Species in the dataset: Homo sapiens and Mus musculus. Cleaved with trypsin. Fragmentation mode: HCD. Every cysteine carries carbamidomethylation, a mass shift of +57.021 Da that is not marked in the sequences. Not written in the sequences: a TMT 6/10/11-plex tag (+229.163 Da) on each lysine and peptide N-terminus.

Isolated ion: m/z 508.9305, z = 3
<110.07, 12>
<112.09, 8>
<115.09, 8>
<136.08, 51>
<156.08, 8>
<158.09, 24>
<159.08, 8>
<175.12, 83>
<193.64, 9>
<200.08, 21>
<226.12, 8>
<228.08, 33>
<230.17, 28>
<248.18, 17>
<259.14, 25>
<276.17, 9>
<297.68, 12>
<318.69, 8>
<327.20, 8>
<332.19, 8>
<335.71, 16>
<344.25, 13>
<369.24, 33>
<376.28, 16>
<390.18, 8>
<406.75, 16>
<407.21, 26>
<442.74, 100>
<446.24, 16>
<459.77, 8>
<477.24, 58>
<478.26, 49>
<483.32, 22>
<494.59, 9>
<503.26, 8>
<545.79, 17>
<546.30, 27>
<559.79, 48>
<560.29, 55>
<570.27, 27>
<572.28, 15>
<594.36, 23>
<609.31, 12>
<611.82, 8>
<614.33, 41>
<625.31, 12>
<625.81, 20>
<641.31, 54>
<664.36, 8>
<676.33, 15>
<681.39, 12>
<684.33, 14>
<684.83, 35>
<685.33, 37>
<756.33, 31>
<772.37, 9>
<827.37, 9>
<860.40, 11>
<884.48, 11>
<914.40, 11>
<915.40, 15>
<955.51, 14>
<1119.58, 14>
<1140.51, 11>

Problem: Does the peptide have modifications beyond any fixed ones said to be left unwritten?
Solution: No, there is none to report.

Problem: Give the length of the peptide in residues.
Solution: 11 amino acid residues.

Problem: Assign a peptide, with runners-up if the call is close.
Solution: RPQSADAYMTR
Chance of being right: 0.99
Other possibilities: nothing close

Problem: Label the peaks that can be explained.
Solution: 112.09 imm. R-17; 136.08 imm. Y; 158.09 y1-17; 159.08 int(SA); 175.12 y1; 193.64 b1(2+); 226.12 int(PQ); 230.17 intact tag; 259.14 y2-17; 276.17 y2; 297.68 b3-17(2+); 390.18 y3-17; 407.21 y3; 442.74 b6(2+); 478.26 b7(2+); 483.32 b2; 559.79 b8(2+); 560.29 b8(2+) 13C; 570.27 y4; 594.36 b3-17; 625.31 b9(2+); 641.31 y5; 681.39 b4-17; 756.33 y6; 827.37 y7; 884.48 b6; 914.40 y8; 955.51 b7

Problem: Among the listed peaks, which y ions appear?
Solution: y1, y2, y3, y4, y5, y6, y7 and y8.